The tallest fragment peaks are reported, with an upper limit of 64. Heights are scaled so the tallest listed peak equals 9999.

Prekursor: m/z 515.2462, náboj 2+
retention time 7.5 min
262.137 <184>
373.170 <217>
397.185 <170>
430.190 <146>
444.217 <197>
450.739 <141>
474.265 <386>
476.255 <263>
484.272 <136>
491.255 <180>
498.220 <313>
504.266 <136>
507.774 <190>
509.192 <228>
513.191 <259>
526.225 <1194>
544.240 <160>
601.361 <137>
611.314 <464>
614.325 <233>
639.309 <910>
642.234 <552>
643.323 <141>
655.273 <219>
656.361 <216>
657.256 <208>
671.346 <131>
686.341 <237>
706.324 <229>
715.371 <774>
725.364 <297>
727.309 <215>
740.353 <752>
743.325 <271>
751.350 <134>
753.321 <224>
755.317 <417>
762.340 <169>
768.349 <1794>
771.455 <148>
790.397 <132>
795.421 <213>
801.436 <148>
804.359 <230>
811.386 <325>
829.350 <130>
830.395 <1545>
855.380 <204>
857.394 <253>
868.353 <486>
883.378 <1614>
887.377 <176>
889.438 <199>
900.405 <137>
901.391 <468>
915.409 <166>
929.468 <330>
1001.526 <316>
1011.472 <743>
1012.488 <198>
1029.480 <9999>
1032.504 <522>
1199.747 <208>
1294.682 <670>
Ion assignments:
* 262.14 = y2
* 373.17 = y3-H2O
* 397.19 = b3
* 504.27 = y4
* 509.19 = b4-NH3
* 526.23 = b4
* 611.31 = a5
* 639.31 = b5
* 740.35 = a6
* 768.35 = b6
* 855.38 = a7
* 883.38 = b7
* 1029.48 = parent
Peptide: (pyro)-QREELEDK (secure, 99%)
Mods: cyclisation to pyroglutamate on the N-terminus; Mass error: +0.4 ppm; Bonds covered: 5 of 7; Protein: Leucine zipper putative tumor suppressor 3 (Lzts3, A2AHG0); Location: 440-447; Taxon: Mus musculus; Measured neutral mass: 1028.478 Da; Order taken from the database: Q1-E3

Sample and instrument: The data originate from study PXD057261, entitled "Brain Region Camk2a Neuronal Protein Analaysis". The sample comes from Mus musculus. Camk2a+ excitatory neurons in mice were labelled in vivo with a cell-type-specific BONCAT tool (mutant PheRS expressed under Camk2a-Cre), brain regions were dissected, and labelled nascent proteins were enriched and analysed by LC-MS. These runs compare cortex from a BONCAT transgenic mouse with a wild-type background control to identify labelled neuronal proteins. Protein digestion was performed with trypsin. Measurements were performed with timsTOF Pro as the instrument.